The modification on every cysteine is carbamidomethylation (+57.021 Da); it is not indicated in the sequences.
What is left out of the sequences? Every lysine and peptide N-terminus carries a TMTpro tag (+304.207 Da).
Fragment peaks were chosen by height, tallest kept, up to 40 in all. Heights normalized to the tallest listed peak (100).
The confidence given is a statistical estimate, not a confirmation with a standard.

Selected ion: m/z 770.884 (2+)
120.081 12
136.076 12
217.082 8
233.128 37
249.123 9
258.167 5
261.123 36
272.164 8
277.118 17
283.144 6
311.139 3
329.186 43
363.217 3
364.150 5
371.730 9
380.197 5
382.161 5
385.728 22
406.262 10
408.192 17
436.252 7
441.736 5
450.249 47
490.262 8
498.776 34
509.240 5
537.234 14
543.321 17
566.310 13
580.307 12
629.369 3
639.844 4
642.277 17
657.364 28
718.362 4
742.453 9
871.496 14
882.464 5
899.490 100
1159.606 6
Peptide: THNLEPYFES (0.99)
Elemental formula: C64[13C]7H102N14[15N]2O22
Calculated mass: 1539.7530 Da
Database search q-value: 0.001
From protein: Keratin, type II cytoskeletal 1 (KRT1, P04264)
Position in protein: 224-233
Organism: Homo sapiens
Peptide ends: one end was not made by the enzyme
Order not fixed by the main ion series: L4-E5, F8-E9
Fragment matches:
120.081 12 imm(F)
136.076 12 imm(Y)
217.082 8 y2-H2O+
233.128 37 PY-CO internal
249.123 9 FE-CO internal
258.167 5 unknown
261.123 36 PY internal
272.164 8 unknown
277.118 17 FE internal
283.144 6 YF-CO internal
311.139 3 YF internal
329.186 43 unknown
363.217 3 unknown
364.150 5 y3-H2O+
371.730 9 unknown
380.197 5 unknown
382.161 5 y3+
385.728 22 unknown
406.262 10 b1+
408.192 17 PYF internal
436.252 7 unknown
441.736 5 b5-NH3++
450.249 47 b5++
490.262 8 b6-NH3++
498.776 34 b6++
509.240 5 unknown
537.234 14 EPYF internal
543.321 17 b2+
566.310 13 unknown
580.307 12 b7++
629.369 3 a3+
639.844 4 unknown
642.277 17 y5+
657.364 28 b3+
718.362 4 b9++
742.453 9 unknown
871.496 14 a5+
882.464 5 b5-NH3+
899.490 100 b5+
1159.606 6 b7+

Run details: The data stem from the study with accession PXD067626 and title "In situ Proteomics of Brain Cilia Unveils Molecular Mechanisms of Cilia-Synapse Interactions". Biological source: Mus musculus. Conditions of this sample: extract: streptavidin-enriched biotinylated proteins; fraction: fraction 3. For digestion, trypsin was used. Spectra were acquired by HCD fragmentation.